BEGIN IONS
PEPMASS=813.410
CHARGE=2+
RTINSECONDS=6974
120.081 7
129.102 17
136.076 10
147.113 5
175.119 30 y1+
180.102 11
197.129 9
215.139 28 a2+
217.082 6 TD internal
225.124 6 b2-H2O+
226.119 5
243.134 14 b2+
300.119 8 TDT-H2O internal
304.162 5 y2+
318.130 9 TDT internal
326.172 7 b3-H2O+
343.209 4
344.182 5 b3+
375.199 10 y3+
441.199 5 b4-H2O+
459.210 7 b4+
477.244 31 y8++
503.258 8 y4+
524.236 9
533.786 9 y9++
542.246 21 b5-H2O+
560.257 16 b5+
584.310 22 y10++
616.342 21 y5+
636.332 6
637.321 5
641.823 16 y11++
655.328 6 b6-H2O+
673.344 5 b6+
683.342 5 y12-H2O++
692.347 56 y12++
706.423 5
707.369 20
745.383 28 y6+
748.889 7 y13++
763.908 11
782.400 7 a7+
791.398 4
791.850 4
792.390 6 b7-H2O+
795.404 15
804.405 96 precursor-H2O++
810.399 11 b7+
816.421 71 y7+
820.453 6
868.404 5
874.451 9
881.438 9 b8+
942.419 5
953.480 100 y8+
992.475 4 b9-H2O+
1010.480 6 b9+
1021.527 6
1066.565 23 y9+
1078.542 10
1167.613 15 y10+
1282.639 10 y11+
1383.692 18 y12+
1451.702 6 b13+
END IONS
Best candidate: EITDTLHAELQAER
Posterior probability: 0.99
Modified residues: none; Formula: C68H112N20O26; Calculated mass: 1624.8057 Da; Taxon: Drosophila melanogaster; Order taken from the database: none

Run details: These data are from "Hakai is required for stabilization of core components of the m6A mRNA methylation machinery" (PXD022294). The sample is from Drosophila melanogaster. Recorded for this sample: strain: S2R+; material: cells; genotype: control knockdown (lacZ dsRNA). Protein cleavage by trypsin. Acquisition: HCD on Q Exactive Plus.